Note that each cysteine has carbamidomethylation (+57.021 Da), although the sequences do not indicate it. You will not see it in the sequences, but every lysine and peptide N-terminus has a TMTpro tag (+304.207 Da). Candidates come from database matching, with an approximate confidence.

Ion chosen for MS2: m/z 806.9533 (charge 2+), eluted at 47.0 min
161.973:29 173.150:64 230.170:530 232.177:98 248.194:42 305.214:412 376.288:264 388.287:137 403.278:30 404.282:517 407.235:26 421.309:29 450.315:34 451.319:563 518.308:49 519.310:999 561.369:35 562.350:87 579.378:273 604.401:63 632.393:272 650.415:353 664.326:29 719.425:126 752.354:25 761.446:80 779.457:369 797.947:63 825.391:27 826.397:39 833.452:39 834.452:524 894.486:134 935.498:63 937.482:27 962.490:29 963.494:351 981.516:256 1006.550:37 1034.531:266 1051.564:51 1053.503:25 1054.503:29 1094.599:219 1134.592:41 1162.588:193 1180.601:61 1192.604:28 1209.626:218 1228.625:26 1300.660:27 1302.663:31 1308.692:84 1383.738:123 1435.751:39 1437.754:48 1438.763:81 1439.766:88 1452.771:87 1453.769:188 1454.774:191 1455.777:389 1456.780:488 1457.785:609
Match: VDISDEAQK
Confidence: 0.99
Alternatives: none found
Mods: only the fixed ones
Precursor mass error: -2.8 ppm
Matched intensity: 63%
Bonds covered: 8 of 8
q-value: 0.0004
Precursor neutral mass: 1611.892 Da
Residues the ladder does not order: none
What each peak is:
305.214 cleaved tag
376.288 a1
404.282 b1
451.319 y1
519.310 b2
561.369 y2-H2O
562.350 y2-NH3
579.378 y2
604.401 a3
632.393 b3
650.415 y3
719.425 b4
761.446 y4-H2O
779.457 y4
797.947 prec-H2O++
834.452 b5
894.486 y5
935.498 a6
963.494 b6
981.516 y6
1034.531 b7
1094.599 y7
1134.592 a8
1162.588 b8
1192.604 y8-NH3
1209.626 y8

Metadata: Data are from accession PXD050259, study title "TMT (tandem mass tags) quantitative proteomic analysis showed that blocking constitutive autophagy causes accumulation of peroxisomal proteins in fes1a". Sampled organism(s): Arabidopsis thaliana. Sample conditions: material: seedlings; medium: MS solid medium. Protein digestion was performed with trypsin. MS instrument: Q Exactive HF | fragmentation: HCD.